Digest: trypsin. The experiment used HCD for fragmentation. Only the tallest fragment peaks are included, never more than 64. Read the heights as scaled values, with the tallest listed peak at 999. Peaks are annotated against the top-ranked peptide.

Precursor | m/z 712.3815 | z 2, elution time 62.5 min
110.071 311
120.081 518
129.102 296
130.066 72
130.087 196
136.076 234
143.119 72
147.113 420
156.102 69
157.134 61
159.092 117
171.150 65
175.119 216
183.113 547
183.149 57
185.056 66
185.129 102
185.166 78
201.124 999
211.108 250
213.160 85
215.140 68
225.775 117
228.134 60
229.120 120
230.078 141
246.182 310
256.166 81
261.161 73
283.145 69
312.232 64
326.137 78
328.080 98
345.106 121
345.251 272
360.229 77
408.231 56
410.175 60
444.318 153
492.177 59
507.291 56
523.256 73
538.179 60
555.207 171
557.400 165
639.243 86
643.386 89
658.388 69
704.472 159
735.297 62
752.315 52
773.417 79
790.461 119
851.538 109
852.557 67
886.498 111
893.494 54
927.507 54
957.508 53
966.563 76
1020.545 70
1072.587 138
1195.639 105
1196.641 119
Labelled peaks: 147.113 [y1 +K] | 246.182 [y2 +V] | 345.251 [y3 +V] | 444.318 [y4 +V] | 557.400 [y5 +L] | 704.472 [y6 +F] | 851.538 [y7 +F] | 966.563 [y8 +D] | 1195.639 [y10 +DN] | 229.120 [b2 +EV] | 129.102 [y1-H2O] | 130.087 [y1-NH3] | 211.108 [b2-H2O] | 326.137 [b3-H2O] | 555.207 [b5-H2O] | 201.124 [a2] | 185.166 [internal-LV-CO] | 213.160 [internal-LV] | 230.078 [internal-DN] | 261.161 [internal-FL] | 312.232 [internal-LVV] | 345.106 [internal-DND] | 360.229 [internal-FLV] | 408.231 [internal-FFL] | 410.175 [internal-DFF] | 492.177 [internal-DNDF] | 523.256 [internal-DFFL] | 120.081 [F immonium] | 1196.641 [y10 isotope]
Matches:
1. EVDNDFFLVVVK | high
Modified residues: none
Calculated mass: 1422.7395 Da
Backbone bonds with an ion: 9 of 11
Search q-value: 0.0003
Measured neutral mass: 1422.748 Da